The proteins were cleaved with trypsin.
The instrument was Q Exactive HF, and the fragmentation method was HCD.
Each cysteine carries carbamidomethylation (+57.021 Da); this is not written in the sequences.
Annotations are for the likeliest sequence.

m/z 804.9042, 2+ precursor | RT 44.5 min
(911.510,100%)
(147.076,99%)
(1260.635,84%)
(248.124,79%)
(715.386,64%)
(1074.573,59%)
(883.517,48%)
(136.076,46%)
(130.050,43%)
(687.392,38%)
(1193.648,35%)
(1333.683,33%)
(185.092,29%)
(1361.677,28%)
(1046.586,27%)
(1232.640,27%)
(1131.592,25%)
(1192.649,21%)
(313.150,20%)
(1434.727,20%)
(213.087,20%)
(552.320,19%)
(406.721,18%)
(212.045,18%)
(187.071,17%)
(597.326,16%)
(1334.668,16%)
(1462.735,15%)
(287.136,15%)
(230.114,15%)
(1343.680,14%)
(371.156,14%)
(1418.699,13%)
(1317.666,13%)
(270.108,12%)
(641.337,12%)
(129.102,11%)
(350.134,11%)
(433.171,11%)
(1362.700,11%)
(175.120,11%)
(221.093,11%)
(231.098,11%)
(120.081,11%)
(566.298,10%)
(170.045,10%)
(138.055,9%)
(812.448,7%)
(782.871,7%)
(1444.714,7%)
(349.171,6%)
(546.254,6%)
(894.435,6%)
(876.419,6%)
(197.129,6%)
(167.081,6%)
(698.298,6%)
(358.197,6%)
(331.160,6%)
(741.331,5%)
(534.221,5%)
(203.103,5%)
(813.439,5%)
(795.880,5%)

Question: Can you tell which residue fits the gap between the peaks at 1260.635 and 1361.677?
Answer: A difference of 101.042 is observed; it matches threonine (T), residue mass 101.048.

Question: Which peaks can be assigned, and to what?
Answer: 147.076 is y1+ +Q; 248.124 is y2+ +T; 349.171 is y3+ +T; 698.298 is y6+ +YGE; 552.320 is b5+; 715.386 is b6+ +Y; 812.448 is b7+ +P; 406.721 is b7++; 911.510 is b8+ +V; 1074.573 is b9+ +Y; 1131.592 is b10+ +G; 566.298 is b10++; 1260.635 is b11+ +E; 1361.677 is b12+ +T; 1462.735 is b13+ +T; 130.050 is y1-NH3+; 230.114 is y2-H2O+; 231.098 is y2-NH3+; 331.160 is y3-H2O+; 876.419 is y8-H2O+; 1343.680 is b12-H2O+; 1444.714 is b13-H2O+; 687.392 is a6+; 883.517 is a8+; 1232.640 is a11+; 1333.683 is a12+; 1434.727 is a13+; 185.092 is int(TT-H2O); 187.071 is int(GE); 197.129 is int(PV); 203.103 is int(TT); 221.093 is int(YG); 350.134 is int(YGE); 546.254 is int(PVYGE); 136.076 is imm. Y

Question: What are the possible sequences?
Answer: RPALNYPVYGETTQ
Probability correct: 99%

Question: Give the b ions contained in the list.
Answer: b5, b6, b7, b8, b9, b10, b11, b12 and b13.

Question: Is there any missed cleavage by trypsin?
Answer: None present.